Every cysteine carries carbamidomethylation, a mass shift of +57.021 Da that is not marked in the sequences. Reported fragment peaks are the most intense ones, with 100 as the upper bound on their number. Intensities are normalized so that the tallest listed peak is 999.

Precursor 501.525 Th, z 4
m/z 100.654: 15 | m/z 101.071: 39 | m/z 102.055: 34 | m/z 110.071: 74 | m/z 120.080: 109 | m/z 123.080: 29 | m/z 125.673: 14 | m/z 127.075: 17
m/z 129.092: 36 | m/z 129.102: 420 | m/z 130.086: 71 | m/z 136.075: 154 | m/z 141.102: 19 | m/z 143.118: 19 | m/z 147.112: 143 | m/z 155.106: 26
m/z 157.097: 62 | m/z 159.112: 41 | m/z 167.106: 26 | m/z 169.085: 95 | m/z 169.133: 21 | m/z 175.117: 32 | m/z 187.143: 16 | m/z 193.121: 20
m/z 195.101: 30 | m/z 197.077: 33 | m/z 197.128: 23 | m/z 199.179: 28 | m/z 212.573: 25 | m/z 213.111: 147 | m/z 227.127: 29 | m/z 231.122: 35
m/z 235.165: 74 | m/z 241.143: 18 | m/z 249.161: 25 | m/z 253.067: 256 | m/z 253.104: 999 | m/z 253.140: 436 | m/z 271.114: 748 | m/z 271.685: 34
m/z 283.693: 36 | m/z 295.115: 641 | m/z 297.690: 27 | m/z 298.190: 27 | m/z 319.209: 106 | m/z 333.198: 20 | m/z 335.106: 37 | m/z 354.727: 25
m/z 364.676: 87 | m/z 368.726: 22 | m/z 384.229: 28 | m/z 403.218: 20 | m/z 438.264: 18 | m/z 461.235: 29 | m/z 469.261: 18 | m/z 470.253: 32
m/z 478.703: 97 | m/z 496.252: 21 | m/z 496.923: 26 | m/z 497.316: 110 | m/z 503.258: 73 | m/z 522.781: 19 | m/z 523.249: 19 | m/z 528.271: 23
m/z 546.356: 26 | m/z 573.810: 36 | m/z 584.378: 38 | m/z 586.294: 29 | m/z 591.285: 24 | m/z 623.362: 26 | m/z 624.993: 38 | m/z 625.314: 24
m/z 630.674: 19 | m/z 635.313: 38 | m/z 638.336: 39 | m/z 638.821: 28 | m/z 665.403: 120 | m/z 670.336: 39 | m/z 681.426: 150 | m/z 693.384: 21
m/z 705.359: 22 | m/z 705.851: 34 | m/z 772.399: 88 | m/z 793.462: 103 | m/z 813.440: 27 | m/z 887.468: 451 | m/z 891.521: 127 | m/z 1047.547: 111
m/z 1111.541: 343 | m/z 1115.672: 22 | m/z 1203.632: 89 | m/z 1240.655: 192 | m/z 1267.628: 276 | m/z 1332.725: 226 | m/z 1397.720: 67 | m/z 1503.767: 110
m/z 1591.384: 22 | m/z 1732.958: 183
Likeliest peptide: LNRLPAAGVGDM[Oxidation]VM[Oxidation]ATVKK
Estimated probability: 0.99
Modifications: oxidation on M12 and oxidation on M14 | Cleavages seen: 13 of 18
Identified fragments:
- 129.102: y(1)-H2O
- 1111.541: y(10)
- 1267.628: y(12)
- 147.112: y(1)
- 665.403: b(6)
- 1047.547: b(11)-NH3
- 497.316: b(4)
- 793.462: b(8)
- 1203.632: y(12)-CH4SO
- 130.086: y(1)-NH3
- 159.112: y(4)^3+
- 470.253: y(8)^2+
- 384.229: b(3)
- 297.690: b(5)^2+
- 546.356: y(5)
- 249.161: b(4)^2+
- 625.314: y(12)-H2O^2+
- 368.726: b(7)^2+
- 705.359: y(14)^2+
- 693.384: y(6)
- 630.674: y(18)^3+
- 438.264: b(9)-NH3^2+

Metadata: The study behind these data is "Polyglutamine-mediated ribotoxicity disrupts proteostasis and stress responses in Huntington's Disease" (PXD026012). The study covers Homo sapiens and Mus musculus. Proteins were digested with trypsin. The peak lists were processed by MaxQuant, which moves fragments of known charge to their 1+ m/z.